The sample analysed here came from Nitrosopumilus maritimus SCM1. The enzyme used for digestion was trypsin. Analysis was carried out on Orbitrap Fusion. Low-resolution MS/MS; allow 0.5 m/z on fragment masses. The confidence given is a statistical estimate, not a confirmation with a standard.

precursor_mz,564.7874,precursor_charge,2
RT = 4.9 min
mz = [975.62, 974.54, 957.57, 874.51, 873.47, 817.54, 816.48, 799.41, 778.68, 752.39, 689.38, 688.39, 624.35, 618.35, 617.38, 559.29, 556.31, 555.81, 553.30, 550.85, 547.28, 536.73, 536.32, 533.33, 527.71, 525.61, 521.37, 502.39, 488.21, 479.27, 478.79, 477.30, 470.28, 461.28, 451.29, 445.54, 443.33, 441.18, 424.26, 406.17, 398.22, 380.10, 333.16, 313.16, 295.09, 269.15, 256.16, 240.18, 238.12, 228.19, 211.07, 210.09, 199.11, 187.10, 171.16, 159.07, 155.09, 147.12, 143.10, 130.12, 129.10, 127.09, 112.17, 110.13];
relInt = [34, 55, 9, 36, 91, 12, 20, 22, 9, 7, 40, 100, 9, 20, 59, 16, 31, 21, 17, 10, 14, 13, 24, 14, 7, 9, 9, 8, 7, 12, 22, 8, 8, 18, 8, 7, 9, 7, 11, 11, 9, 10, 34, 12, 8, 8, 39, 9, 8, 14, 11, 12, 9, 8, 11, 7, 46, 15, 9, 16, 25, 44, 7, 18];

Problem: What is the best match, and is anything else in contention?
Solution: GPTGQAGVQGEK [0.99]

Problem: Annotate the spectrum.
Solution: a2 = 127.09, y1-H2O = 129.10, y1 = 147.12, b2 = 155.09, a3 = 228.19, b3-H2O = 238.12, b3 = 256.16, b4-H2O = 295.09, b4 = 313.16, y3 = 333.16, b5-NH3 = 424.26, b5 = 441.18, y4 = 461.28, y11²⁺ = 536.32, precursor-H2O²⁺ = 555.81, y6 = 617.38, y6 M+1 = 618.35, y7 = 688.39, y7 M+1 = 689.38, y8-NH3 = 799.41, y8 = 816.48, y8 M+1 = 817.54, y9 = 873.47, y9 M+1 = 874.51, y10 = 974.54, y10 M+1 = 975.62

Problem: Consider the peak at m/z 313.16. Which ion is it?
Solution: m/z: 313.16 | Ion: b4 | Description: the first 4 residues (GPTG), charge 1+

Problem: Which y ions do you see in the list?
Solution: y1, y3, y4, y6, y7, y8, y9, y10 and y11.